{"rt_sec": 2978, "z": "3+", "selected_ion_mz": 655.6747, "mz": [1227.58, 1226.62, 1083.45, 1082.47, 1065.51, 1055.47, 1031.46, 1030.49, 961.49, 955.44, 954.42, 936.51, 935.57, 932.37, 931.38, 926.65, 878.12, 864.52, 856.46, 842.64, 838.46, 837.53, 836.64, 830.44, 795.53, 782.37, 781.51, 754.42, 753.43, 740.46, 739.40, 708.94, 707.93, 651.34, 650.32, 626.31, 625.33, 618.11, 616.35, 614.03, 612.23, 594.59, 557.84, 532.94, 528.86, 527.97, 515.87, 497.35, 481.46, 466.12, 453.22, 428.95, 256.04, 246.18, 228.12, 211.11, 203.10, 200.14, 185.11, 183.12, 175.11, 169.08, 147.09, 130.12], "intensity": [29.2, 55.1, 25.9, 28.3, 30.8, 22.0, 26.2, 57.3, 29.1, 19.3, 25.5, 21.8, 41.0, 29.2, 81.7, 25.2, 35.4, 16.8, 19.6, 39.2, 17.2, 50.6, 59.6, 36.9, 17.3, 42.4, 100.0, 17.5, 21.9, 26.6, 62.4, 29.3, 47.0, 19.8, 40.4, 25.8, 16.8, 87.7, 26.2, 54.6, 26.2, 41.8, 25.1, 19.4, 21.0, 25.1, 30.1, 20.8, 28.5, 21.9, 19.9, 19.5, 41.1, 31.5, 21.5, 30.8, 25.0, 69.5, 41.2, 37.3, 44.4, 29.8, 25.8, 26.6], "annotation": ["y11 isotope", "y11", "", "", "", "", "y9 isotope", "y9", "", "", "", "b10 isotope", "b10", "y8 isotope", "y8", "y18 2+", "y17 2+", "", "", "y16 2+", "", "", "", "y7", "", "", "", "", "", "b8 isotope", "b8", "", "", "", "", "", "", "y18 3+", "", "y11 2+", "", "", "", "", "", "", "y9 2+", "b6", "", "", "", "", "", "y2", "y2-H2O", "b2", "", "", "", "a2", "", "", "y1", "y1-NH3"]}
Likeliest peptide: LPAGTGIEPVVTC(pam)SHGEVK 0.70; or none of these 0.30

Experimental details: The protein sample was treated with trypsin for digestion. The fragmentation method was HCD, and the measurements were made on Orbitrap Fusion. Fragments were measured at unit resolution, so match them within 0.5 m/z.